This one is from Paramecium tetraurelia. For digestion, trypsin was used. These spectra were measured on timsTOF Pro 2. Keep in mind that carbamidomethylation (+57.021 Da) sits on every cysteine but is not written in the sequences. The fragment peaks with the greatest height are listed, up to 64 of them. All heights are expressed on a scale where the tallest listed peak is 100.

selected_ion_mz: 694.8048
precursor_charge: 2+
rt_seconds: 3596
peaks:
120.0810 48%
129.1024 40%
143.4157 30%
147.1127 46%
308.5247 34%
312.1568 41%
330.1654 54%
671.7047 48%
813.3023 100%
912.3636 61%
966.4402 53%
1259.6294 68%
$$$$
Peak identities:
147.11	y1 +K
813.30	y6
912.36	y7 +V
330.17	b3 +(+42.01)-SSL
129.10	y1-H2O
312.16	b3-H2O
120.08	F immonium
Proposed peptide: (+42.01)-SSLFVQCM(+15.99)ACK (90%)
PTMs: acetylation on the N-terminus and oxidation on M8; Molecular formula: C57H93N15O19S3; Calculated mass: 1387.5934 Da; Error: +1.2 ppm; Bond coverage: 4 of 10; Taxon: Paramecium tetraurelia; Precursor neutral mass: 1387.595 Da